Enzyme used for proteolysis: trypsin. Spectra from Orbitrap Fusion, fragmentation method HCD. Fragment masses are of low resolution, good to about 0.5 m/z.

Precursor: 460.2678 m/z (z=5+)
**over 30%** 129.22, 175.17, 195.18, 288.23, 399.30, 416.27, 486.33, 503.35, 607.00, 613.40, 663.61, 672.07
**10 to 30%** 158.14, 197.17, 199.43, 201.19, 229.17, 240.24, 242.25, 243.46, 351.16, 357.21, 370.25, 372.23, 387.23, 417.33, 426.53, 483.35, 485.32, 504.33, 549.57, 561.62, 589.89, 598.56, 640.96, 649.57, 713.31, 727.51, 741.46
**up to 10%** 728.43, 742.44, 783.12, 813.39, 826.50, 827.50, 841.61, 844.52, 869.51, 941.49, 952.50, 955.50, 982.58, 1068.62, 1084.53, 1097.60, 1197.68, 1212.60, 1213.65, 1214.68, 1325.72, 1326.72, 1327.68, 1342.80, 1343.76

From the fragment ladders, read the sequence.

For precursor m/z 460.2678 and charge 5+: neutral mass 2296.303 Da.

The y ions, taken from the C-terminus, build up from water plus a proton (19.018):
y1 175.17: +156.15 = R
y2 288.23: +113.06 = L/I
y3 416.27: +128.04 = K/Q
y4 503.35: +87.08 = S
y 844.52: +341.17 = a gap of unknown composition
From the last y ion to the intact peptide (MH+): 1452.79 = a gap of unknown composition

With a proton (1.007) as the starting point, the b ladder from the N-terminus reads:
b 387.23: +386.22 = a gap of unknown composition
b 613.40: +226.17 = possibly E + P, or L/I + L/I
b 741.46: +128.06 = K/Q
b 869.51: +128.05 = K/Q
b 982.58: +113.07 = L/I
b 1097.60: +115.02 = D
b 1212.60: +115.00 = D
b 1325.72: +113.12 = L/I

Across the two ladders, b 1325.72 to the complement of y 844.52: 128.08 = K/Q

What the steps support is <386.22><226.17>(K/Q)(K/Q)LDDL(K/Q)<341.17>S(K/Q)LR; they leave the rest open. Leu and Ile weigh the same, so both are written L.

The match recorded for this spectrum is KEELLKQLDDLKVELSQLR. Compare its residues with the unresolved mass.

386.22 Da is KEE, whose residues add up to 386.180.
226.17 Da is LL, whose residues add up to 226.168.
341.17 Da is VEL, whose residues add up to 341.195.
Whole peptide: calculated 2296.300 Da, measured 2296.303.

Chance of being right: 0.99
Fragment annotation: [(158.14, "y1-NH3"), (175.17, "y1"), (240.24, "b2-H2O"), (288.23, "y2"), (370.25, "b3-NH3"), (387.23, "b3"), (416.27, "y3"), (417.33, "y3 13C"), (485.32, "y4-H2O or b12^3+"), (486.33, "y4-NH3"), (503.35, "y4"), (504.33, "y4 13C"), (549.57, "b9^2+"), (561.62, "b14^3+"), (607.00, "b10^2+"), (613.40, "b5"), (649.57, "y11-H2O^2+"), (663.61, "b11^2+"), (727.51, "b12^2+ or y6-H2O"), (741.46, "b6"), (742.44, "b6 13C"), (826.50, "y7-H2O"), (841.61, "b14^2+"), (844.52, "y7"), (869.51, "b7"), (941.49, "b16^2+"), (955.50, "y8-NH3"), (982.58, "b8"), (1068.62, "y9-NH3"), (1097.60, "b9"), (1212.60, "b10"), (1213.65, "b10 13C"), (1325.72, "b11"), (1326.72, "b11 13C")]